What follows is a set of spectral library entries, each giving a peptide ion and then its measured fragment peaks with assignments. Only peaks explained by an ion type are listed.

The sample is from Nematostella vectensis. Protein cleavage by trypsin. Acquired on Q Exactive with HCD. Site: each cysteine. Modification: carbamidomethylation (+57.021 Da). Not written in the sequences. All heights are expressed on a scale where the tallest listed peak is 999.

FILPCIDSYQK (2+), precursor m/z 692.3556
101.071 273 imm Q
120.081 646 imm F
129.102 242 y1-H2O
130.087 83 y1-NH3
136.076 234 imm Y
147.113 210 y1
183.149 84 int(LP-CO)
199.180 132 int(IL-CO)
201.123 175 int(ID-CO)
211.144 69 int(LP)
227.176 90 int(IL)
229.119 93 int(ID)
233.165 999 a2
258.090 209 int(PC)
261.160 907 b2
438.237 67 y3
486.200 84 int(PCID)
505.734 536 y8²⁺
525.263 139 y4
562.275 111 y9²⁺
640.297 99 y5
753.376 113 y6
913.414 99 y7
1010.461 674 y8
1123.552 135 y9
Probability correct: 99%

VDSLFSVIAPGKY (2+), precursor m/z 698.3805
120.081 330 imm F
136.075 206 imm Y
169.098 108 int(AP)
173.129 119 int(SL-CO)
186.124 136 int(GK)
187.108 172 a2
201.124 125 int(SL)
215.103 351 b2
283.176 546 int(PGK)
284.124 226 b3-H2O
298.139 105 int(DSL-H2O)
302.135 284 b3
310.176 120 y2
316.151 93 int(DSL)
348.191 32 int(SLF)
354.213 108 int(APGK)
367.198 75 y3
397.209 69 b4-H2O
415.221 32 b4
463.220 55 int(DSLF)
464.251 999 y4
535.289 347 y5
648.372 103 y6
747.441 56 y7
834.475 164 y8
932.506 120 b9
981.541 141 y9
1181.649 49 y11
Probability correct: 99%

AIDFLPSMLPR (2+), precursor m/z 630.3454
120.081 503 imm F
157.134 441 a2
175.119 82 y1
185.128 212 b2
272.171 72 y2
300.155 360 b3
376.186 135 int(IDF)
419.228 118 a4
447.224 162 b4
700.381 999 y6
813.467 108 y7
960.530 88 y8
1075.558 194 y9
Probability correct: 99%

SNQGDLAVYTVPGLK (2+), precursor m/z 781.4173
129.102 323 y1-H2O
130.086 43 y1-NH3
136.076 146 imm Y
147.113 75 y1
155.082 47 int(PG)
185.056 42 b2-NH3
186.088 42 int(QG)
202.082 178 b2
243.108 39 int(NQ)
268.165 61 int(PGL)
301.114 75 int(QGD)
313.114 68 b3-NH3
317.218 38 y3
330.138 56 b3
396.260 39 y4-H2O
414.271 999 y4
485.164 51 b5-NH3
502.189 41 b5
513.341 90 y5
598.250 46 b6-NH3
614.389 97 y6
669.284 56 b7-NH3
671.874 77 y13-H2O²⁺
672.366 35 y13-NH3²⁺
686.311 36 b7
768.355 42 b8-NH3
777.451 294 y7
876.520 228 y8
947.555 249 y9
1060.639 77 y10
1175.662 59 y11
1232.686 140 y12
Probability correct: 99%

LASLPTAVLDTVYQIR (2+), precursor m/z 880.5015
136.075 69 imm Y
157.134 83 a2
171.113 66 int(AV)
173.128 78 int(SL-CO)
175.119 90 y1
181.098 40 int(PT-H2O)
183.113 23 int(SL-H2O)
183.149 35 int(LP-CO)
185.128 270 b2
199.108 75 int(PT)
201.123 65 int(SL)
211.144 49 int(LP)
229.118 51 int(LD)
252.134 89 int(PTA-H2O)
254.150 495 b3-H2O
270.145 109 int(PTA)
272.160 491 b3
288.203 42 y2
357.250 118 a4
367.234 125 b4-H2O
369.213 119 int(ASLP)
383.230 27 int(LPTA)
385.245 32 b4
416.262 43 y3
454.302 30 a5
482.298 58 b5
579.324 119 y4
597.322 39 int(PTAVLD)
678.398 51 y5
679.381 46 y12-H2O²⁺
688.382 218 y12²⁺
779.440 206 y6
894.467 279 y7
1007.551 359 y8
1106.619 227 y9
1177.658 151 y10
1278.706 98 y11
1358.741 34 y12-NH3
1375.757 999 y12
Probability correct: 99%